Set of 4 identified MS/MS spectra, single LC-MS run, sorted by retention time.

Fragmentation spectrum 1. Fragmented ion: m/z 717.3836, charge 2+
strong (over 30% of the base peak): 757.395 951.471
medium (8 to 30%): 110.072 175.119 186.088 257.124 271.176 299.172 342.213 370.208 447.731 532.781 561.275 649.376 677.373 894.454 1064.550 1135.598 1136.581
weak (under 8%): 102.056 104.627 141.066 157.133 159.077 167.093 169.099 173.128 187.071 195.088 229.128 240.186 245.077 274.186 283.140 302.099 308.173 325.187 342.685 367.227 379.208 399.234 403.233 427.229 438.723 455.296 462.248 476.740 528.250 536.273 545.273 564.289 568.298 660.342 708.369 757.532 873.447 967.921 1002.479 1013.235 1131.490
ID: GGAIALGHPVGASGNR, 0.99
Mass error: -0.6 ppm
Share of listed intensity explained: 72%
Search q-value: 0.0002
Observed mass: 1432.753 Da
Fragment annotation: {"110.07": "immonium H", "141.07": "internal AS-H2O", "159.08": "internal AS", "167.09": "internal GH-CO", "175.12": "y1", "186.09": "b3", "195.09": "internal GH", "271.18": "a4", "299.17": "b4", "308.17": "internal LGH", "325.19": "internal PVGA", "342.21": "a5", "370.21": "b5", "379.21": "internal ALGH", "438.72": "y9-H2O++", "447.73": "y9++", "532.78": "y11++", "561.28": "y6", "568.30": "y12++", "649.38": "a8", "660.34": "y7", "677.37": "b8", "757.40": "y8", "894.45": "y9", "951.47": "y10", "1064.55": "y11", "1135.60": "y12"}

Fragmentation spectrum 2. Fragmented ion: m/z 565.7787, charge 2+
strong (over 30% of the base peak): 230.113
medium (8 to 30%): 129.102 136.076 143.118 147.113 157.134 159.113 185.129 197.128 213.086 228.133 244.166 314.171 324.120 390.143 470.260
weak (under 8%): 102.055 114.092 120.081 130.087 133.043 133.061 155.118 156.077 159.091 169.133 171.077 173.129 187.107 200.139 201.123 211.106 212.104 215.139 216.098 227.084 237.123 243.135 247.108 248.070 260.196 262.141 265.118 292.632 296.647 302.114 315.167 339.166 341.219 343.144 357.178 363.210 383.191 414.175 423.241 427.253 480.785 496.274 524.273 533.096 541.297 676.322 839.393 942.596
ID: ALELNISC[+57.0215]PN, 0.99
Mass error: -0.8 ppm
Share of listed intensity explained: 56%
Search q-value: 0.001
Observed mass: 1129.543 Da
Fragment annotation: {"102.06": "immonium E", "133.04": "immonium C(cam)", "133.06": "y1", "157.13": "a2", "173.13": "internal IS-CO", "185.13": "b2", "200.14": "internal LN-CO", "201.12": "internal IS", "212.10": "y2-H2O", "213.09": "y2-NH3", "215.14": "internal LE-CO", "228.13": "internal LN", "230.11": "y2", "243.14": "internal LE", "248.07": "internal SC[+57.0215]", "314.17": "b3", "315.17": "internal NIS", "339.17": "internal ELN-H2O", "341.22": "internal LNI", "357.18": "internal ELN", "390.14": "y3", "427.25": "b4", "470.26": "internal LELN", "524.27": "b5-NH3", "541.30": "b5"}

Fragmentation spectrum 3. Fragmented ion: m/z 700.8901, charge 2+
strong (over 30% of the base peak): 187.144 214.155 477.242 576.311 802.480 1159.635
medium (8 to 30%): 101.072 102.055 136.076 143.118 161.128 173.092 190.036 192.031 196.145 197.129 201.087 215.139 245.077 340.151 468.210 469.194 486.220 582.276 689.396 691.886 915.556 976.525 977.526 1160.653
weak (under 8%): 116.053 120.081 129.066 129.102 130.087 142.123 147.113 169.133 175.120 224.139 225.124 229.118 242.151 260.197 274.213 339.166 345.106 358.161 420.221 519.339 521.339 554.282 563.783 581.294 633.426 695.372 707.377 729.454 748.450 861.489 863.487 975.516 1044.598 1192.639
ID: QIDEILLVGGSTR, 0.99
Mass error: -1.0 ppm
Share of listed intensity explained: 49%
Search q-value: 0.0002
Observed mass: 1399.766 Da
Fragment annotation: {"101.07": "a1", "102.06": "immonium E", "175.12": "y1", "214.16": "a2", "224.14": "b2-H2O", "225.12": "b2-NH3", "229.12": "internal ID", "242.15": "b2", "245.08": "internal DE", "339.17": "b3-H2O", "340.15": "b3-NH3", "358.16": "internal IDE", "420.22": "y4", "468.21": "b4-H2O", "469.19": "b4-NH3", "477.24": "y5", "486.22": "b4", "576.31": "y6", "581.29": "b5-H2O", "582.28": "b5-NH3", "689.40": "y7", "691.89": "precursor-H2O++", "802.48": "y8", "915.56": "y9", "1044.60": "y10", "1159.64": "y11"}

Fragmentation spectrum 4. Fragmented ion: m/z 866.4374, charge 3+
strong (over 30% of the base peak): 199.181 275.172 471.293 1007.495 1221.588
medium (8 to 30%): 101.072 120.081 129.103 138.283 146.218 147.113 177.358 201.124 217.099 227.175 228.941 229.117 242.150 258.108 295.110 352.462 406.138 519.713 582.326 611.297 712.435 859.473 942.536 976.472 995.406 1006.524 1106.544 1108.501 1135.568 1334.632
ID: ILNGGAHADSAVDLQEFM[+15.9949]IQPVGAK, 0.90
Mass error: -2.0 ppm
Share of listed intensity explained: 71%
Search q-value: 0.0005
Observed mass: 2596.290 Da
Fragment annotation: {"101.07": "immonium Q", "120.08": "immonium F", "129.10": "y1-H2O", "147.11": "y1", "199.18": "a2", "201.12": "y2-NH3", "227.18": "b2", "229.12": "internal DL", "242.15": "internal LQ", "258.11": "internal QE", "275.17": "y3", "295.11": "internal FM[+15.9949]", "471.29": "y5", "582.33": "y6-NH3", "611.30": "b13++", "712.44": "y7", "859.47": "y8", "942.54": "y9-CH4SO", "1007.50": "b11", "1221.59": "b13"}

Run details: Proteins were cut into peptides with trypsin. How were the spectra acquired? On Q Exactive HF, using HCD.